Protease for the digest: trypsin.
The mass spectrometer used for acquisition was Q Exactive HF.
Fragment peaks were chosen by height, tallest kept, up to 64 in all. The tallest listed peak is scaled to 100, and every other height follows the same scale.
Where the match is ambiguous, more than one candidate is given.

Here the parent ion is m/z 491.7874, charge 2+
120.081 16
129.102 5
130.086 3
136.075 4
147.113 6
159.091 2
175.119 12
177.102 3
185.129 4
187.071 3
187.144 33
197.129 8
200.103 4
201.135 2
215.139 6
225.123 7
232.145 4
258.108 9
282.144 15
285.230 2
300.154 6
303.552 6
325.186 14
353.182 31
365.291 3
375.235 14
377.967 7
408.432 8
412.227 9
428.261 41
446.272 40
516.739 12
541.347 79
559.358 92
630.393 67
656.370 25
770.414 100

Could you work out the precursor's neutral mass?
981.560 Da. Working: subtract the proton mass 1.00728 from the m/z, then multiply by 2.

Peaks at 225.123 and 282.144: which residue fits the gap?
Measured gap 57.021 versus residue mass 57.021: a match to glycine (G).

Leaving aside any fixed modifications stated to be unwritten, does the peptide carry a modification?
Yes, this peptide carries cyclisation to pyroglutamate on the N-terminus.

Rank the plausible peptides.
[-17.0265]-QIGAALASIR
Confidence in the match: 99%

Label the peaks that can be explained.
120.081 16 ?
129.102 5 ?
130.086 3 ?
136.075 4 ?
147.113 6 ?
159.091 2 ?
175.119 12 y1
177.102 3 ?
185.129 4 internal-AL
187.071 3 ?
187.144 33 ?
197.129 8 a2
200.103 4 internal-GAA
201.135 2 ?
215.139 6 ?
225.123 7 b2
232.145 4 ?
258.108 9 ?
282.144 15 b3
285.230 2 ?
300.154 6 ?
303.552 6 ?
325.186 14 a4
353.182 31 b4
365.291 3 ?
375.235 14 y3
377.967 7 ?
408.432 8 ?
412.227 9 ?
428.261 41 y4-H2O
446.272 40 y4
516.739 12 ?
541.347 79 y5-H2O
559.358 92 y5
630.393 67 y6
656.370 25 ?
770.414 100 ?

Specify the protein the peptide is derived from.
K Homology domain-containing protein (CHLRE_02g144500v5, A0A2K3E3U2), residues 130 to 139.

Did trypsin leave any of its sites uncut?
Zero missed sites.

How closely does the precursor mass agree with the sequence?
The computed m/z is 491.7876; the error is therefore -0.5 ppm.